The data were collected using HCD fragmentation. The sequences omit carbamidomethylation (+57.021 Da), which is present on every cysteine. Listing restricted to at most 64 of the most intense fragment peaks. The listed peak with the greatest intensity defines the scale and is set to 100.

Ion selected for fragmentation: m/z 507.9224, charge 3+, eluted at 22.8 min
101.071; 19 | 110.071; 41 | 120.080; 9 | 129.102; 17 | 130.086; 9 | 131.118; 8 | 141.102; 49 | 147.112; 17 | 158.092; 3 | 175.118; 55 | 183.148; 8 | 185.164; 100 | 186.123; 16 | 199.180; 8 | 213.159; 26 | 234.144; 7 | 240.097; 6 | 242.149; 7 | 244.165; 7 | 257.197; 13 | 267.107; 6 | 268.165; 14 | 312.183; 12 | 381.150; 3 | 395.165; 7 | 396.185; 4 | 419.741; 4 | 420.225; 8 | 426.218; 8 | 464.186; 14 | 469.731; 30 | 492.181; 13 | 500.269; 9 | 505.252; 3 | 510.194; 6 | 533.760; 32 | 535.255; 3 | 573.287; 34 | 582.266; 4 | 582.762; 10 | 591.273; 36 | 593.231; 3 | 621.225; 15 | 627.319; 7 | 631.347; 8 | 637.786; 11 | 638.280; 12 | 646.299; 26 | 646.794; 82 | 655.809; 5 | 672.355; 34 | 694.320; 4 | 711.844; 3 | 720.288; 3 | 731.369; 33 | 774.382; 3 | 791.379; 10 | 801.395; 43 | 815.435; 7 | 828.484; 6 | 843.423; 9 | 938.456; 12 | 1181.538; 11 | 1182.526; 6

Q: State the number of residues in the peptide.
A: The peptide is 13 residues long.

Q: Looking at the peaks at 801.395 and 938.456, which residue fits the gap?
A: The distance between the peaks is 137.061, which fits the residue mass of histidine (H), 137.059.

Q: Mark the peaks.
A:
ion	m/z
y(1) +R	175.12
y(3) +NH	426.22
y(4) +F	573.29
y(5) +V	672.36
y(6) +E	801.40
y(7) +H	938.46
y(7)²⁺	469.73
y(8)²⁺ +A	505.25
y(9)²⁺ +G	533.76
y(10) +N[Deamidated]	1181.54
y(10)²⁺	591.27
y(12)²⁺ +LQ	711.84
b(2) +VL	213.16
y(1)-NH3	158.09
y(10)-H2O²⁺	582.27
y(10)-NH3²⁺	582.76
y(11)-H2O²⁺	646.30
y(11)-NH3²⁺	646.79
a(2)	185.16
int(LQ)	242.15
int(HE)	267.11
int(N[Deamidated]GAH)	381.15
int(GAHE)	395.17
immonium Q	101.07
immonium H	110.07
immonium F	120.08

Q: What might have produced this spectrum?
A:
1. VLQN[Deamidated]GAHEVFNHR (99%)

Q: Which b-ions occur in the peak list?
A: b2.

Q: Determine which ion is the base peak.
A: You are looking at a(2) at m/z 185.164, which corresponds to the first 2 residues (VL), charge 1+, minus CO.

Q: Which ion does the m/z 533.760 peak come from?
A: Peak m/z 533.760 -> y(9)²⁺: the last 9 residues (GAHEVFNHR), charge 2+.